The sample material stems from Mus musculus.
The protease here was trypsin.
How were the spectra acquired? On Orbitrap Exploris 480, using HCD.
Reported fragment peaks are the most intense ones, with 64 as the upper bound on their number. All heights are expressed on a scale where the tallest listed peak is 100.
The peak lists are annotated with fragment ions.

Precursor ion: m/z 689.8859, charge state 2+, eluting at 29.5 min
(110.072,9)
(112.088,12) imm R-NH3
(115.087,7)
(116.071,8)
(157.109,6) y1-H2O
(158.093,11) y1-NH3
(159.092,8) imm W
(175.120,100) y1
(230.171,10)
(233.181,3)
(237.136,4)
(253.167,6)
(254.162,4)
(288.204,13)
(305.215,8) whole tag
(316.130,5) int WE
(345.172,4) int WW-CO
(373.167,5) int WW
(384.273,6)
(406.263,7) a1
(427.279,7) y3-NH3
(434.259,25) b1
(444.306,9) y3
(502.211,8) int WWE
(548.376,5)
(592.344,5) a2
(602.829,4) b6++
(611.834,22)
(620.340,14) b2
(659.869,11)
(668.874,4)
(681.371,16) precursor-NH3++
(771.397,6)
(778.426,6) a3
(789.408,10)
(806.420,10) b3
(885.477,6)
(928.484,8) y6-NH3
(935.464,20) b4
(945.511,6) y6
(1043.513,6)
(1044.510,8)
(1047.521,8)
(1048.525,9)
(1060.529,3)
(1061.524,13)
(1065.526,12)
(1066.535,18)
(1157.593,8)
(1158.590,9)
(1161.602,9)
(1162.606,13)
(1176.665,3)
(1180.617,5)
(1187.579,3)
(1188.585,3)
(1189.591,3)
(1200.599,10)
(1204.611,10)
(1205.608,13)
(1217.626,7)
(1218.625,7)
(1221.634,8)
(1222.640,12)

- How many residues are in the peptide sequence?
  Its length is 7 residues.

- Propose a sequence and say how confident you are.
  [TMTpro]-EWWELRR (near certain, 99%)

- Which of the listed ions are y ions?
  y1, y3 and y6.

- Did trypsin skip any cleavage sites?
  Cleavage was missed after R6, for a total of 1.